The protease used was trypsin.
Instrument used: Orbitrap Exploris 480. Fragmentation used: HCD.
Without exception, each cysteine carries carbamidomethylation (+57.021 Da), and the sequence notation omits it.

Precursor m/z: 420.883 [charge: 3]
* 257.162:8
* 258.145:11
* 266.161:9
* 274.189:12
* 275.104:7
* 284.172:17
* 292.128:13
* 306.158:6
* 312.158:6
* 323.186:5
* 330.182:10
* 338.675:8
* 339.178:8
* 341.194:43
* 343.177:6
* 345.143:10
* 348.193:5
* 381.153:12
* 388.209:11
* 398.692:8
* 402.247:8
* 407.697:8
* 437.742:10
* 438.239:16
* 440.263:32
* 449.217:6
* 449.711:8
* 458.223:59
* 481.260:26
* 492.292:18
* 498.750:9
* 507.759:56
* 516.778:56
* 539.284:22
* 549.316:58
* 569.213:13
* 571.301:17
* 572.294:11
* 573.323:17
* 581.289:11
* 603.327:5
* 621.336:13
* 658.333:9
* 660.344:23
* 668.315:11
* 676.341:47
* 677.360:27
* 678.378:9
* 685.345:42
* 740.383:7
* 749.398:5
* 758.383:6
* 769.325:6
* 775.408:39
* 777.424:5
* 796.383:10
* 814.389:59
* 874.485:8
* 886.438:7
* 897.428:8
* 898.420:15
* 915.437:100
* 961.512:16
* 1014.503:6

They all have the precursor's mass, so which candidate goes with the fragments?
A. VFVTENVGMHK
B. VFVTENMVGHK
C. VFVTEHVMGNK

Option B: VFVTENMVGHK. Matched ions (b and y): 11 for A, 13 for B and 10 for C.

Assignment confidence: firm
Annotation:
y2-H2O 266.161
y2 284.172
internal FVT-H2O 330.182
y3 341.194
y6^2+ 343.177
internal TEN 345.143
internal FVT 348.193
y7-H2O^2+ 398.692
y7^2+ 407.697
y4 440.263
y8-H2O^2+ 449.217
y8-NH3^2+ 449.711
y8^2+ 458.223
y9-H2O^2+ 498.750
y9^2+ 507.759
y5 571.301
y10-H2O^2+ 572.294
y10^2+ 581.289
y6-NH3 668.315
y6 685.345
y7-H2O 796.383
y7 814.389
y8-H2O 897.428
y8-NH3 898.420
y8 915.437
y9 1014.503